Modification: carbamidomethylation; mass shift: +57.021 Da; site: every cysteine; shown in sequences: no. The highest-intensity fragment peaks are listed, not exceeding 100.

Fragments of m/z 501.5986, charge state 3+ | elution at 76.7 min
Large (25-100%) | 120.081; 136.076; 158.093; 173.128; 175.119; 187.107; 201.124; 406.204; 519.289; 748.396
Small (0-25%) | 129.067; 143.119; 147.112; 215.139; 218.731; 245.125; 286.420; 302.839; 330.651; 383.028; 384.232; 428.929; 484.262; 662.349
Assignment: SIQPSELSAALGSSR
Est. probability: 0.90
Elemental formula: C62H107N19O24; Monoisotopic mass: 1501.7736 Da; Share of listed intensity explained: 51%; Cleavages seen: 5 of 14; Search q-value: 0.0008; Measured neutral mass: 1501.774 Da; Residues whose order the peaks leave open: S1-I2, Q3-L7, S8-A10, G12-S14
Peak identities: y1-NH3 at 158.093 | a2 at 173.128 | y1 at 175.119 | b2 at 201.124 | y2-NH3 at 245.125 | y4 at 406.204 | y5 at 519.289 | y8 at 748.396

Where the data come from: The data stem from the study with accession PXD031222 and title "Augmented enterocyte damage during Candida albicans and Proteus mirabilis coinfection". Organisms in this study: Candida albicans and Proteus mirabilis HI4320. Sample details: strain: HI4320; medium: KBM cell culture medium; treatment: none (unconditioned medium); time: 5 h. Digestion enzyme: trypsin. Mass spectrometer used: Q Exactive HF.